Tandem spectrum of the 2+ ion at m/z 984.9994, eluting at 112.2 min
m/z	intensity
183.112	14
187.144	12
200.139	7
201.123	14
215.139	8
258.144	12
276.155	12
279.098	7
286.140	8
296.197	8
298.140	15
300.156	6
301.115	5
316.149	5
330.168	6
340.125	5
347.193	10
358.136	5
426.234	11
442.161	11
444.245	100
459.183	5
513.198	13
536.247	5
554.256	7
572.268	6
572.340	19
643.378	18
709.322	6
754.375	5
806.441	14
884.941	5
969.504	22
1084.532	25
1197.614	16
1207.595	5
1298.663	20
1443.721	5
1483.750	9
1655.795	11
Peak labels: 276.16 -> y2, 347.19 -> y3, 444.25 -> y4, 572.34 -> y5, 643.38 -> y6, 806.44 -> y7, 969.50 -> y8, 1084.53 -> y9, 1197.61 -> y10, 1298.66 -> y11, 1483.75 -> y13, 1655.80 -> y15, 884.94 -> y16(2+), 201.12 -> b2, 258.14 -> y2-H2O, 330.17 -> y3-NH3, 426.23 -> y4-H2O, 183.11 -> b2-H2O, 296.20 -> b3-H2O, 754.38 -> b8-H2O, 187.14 -> int(TL-CO), 200.14 -> int(AK), 215.14 -> int(TL), 279.10 -> int(DY), 286.14 -> int(LGD), 298.14 -> int(PAE), 301.12 -> int(DGQ), 358.14 -> int(GDGQ), 442.16 -> int(DYY), 513.20 -> int(DYYA)
Leading candidate: VTLGDGQTIDYYAKPAEK
Estimated probability: 99%
PTMs: none | Intensity explained: 89% | Cleavages seen: 13 of 17 | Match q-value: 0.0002 | Protein match: Large ribosomal subunit protein uL23 (rplW, Q8KAH4) | Position in protein: 83-100 | Specificity: one end was not made by the enzyme | Stretches of unproven order: V1-T2, G4-D5, G6-Q7, E17-K18

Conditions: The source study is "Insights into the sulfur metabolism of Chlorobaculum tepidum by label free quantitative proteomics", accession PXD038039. Sample origin: Chlorobaculum tepidum TLS. Recorded for this sample: material: whole cell lysate; time: 40 hours post incubation. Peptides were produced with trypsin as the protease. Fragmentation was carried out by HCD.